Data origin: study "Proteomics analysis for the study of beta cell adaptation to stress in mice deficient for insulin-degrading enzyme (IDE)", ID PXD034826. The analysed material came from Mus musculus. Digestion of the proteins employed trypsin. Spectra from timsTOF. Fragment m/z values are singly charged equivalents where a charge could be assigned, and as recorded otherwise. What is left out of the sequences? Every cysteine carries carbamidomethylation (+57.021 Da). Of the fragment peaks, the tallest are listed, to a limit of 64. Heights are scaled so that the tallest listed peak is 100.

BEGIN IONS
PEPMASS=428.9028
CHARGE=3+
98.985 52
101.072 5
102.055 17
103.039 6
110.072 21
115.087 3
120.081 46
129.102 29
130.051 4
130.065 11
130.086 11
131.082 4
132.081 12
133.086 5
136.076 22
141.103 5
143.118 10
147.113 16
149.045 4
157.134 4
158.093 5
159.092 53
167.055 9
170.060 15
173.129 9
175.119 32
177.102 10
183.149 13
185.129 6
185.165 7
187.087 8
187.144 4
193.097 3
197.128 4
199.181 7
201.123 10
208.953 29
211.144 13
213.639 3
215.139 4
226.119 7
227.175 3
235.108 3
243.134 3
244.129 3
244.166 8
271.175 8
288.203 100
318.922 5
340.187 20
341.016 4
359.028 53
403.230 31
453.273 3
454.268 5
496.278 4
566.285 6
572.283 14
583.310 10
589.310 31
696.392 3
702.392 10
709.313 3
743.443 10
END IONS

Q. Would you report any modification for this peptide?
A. No, there is none to report.

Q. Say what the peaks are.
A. {"175.119": "y1 +R", "288.203": "y2 +I", "403.230": "y3 +D", "589.310": "y4 +W", "702.392": "y5 +L", "244.129": "b2 +DK", "454.268": "b4 +PL", "583.310": "b5 +E", "696.392": "b6 +L", "158.093": "y1-NH3", "271.175": "y2-NH3", "572.283": "y4-NH3", "226.119": "b2-H2O", "566.285": "b5-NH3", "340.187": "b6-NH3++", "453.273": "int. PLEL", "102.055": "immonium E", "159.092": "immonium W"}

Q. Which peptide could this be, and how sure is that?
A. {"DKPLELWDIR": 0.99}

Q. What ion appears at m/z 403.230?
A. Identity of m/z 403.230: y3 - the last 3 residues (DIR), charge 1+.

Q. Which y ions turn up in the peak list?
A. y1, y2, y3, y4 and y5.